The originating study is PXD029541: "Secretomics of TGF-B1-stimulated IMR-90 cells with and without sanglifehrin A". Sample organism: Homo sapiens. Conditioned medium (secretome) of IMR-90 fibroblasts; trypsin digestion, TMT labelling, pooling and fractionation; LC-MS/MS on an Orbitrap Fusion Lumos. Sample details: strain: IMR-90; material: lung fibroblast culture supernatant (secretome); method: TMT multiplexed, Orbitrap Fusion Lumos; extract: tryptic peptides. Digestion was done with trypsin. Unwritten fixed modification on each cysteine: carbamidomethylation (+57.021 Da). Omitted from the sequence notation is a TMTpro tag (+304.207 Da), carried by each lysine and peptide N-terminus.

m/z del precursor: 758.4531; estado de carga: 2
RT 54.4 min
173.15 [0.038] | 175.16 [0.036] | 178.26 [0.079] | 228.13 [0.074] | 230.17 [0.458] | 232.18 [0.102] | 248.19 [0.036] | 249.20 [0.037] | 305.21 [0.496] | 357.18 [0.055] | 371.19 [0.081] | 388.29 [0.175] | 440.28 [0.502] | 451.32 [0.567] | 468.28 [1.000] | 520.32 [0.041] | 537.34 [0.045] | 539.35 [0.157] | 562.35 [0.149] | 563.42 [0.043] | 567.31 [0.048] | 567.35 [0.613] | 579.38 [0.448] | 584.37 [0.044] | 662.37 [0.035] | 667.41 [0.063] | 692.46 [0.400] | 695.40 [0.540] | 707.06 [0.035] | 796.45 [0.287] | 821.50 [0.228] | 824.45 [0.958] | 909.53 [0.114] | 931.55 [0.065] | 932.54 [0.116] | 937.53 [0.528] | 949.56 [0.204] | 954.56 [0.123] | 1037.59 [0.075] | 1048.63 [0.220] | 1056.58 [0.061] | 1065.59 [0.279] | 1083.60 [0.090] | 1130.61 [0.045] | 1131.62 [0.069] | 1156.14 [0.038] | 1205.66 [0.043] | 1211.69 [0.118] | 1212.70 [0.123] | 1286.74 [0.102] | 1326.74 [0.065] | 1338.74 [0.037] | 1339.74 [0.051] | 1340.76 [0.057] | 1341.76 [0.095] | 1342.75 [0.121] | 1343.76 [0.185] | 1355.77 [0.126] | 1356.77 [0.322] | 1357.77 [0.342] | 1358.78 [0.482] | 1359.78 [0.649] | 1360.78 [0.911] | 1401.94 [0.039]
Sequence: YVQELQK
P(correct): 99%
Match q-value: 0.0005
Measured neutral mass: 1514.892 Da
Identified fragments: b1+ at 468.28; b4+ at 824.45; b2+ at 567.35; y1+ at 451.32; b3+ at 695.40; b5+ at 937.53; a1+ at 440.28; intact tag at 305.21; y2+ at 579.38; y3+ at 692.46; a4+ at 796.45; b6+ at 1065.59; y4+ at 821.50; y6+ at 1048.63; y5+ at 949.56; a2+ at 539.35; y2-NH3+ at 562.35; y5-NH3+ at 932.54; a5+ at 909.53; internal-QEL at 371.19; a6+ at 1037.59; internal-VQ at 228.13; y5-H2O+ at 931.55; a3+ at 667.41; internal-VQE at 357.18